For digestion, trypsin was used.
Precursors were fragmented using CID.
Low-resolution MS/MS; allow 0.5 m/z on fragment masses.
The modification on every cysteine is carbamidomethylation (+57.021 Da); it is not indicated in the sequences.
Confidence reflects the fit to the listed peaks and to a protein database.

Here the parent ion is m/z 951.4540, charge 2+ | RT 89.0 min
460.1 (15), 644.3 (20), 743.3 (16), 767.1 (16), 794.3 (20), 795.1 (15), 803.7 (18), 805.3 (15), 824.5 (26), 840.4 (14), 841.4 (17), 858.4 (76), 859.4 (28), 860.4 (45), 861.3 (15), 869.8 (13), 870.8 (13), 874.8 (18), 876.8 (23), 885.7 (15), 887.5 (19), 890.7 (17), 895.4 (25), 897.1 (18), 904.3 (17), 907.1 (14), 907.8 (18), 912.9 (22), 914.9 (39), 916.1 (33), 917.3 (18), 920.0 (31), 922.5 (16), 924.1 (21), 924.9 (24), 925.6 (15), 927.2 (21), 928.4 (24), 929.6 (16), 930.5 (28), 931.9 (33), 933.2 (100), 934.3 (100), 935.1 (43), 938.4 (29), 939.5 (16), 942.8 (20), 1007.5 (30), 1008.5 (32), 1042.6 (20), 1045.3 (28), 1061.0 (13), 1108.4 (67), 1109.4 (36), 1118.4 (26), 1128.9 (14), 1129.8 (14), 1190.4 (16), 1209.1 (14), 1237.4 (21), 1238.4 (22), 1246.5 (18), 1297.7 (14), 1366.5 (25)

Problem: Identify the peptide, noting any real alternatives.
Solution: {"FSDDAEETFSEALSLLK": 0.99}

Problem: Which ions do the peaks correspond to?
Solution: 460.1 y4, 644.3 y6, 794.3 b7, 860.4 y8, 861.3 y8+i, 895.4 b8, 1007.5 y9, 1108.4 y10, 1109.4 y10+i, 1237.4 y11, 1366.5 y12

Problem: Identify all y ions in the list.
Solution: y4, y6, y8, y9, y10, y11 and y12.

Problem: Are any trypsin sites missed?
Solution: Zero.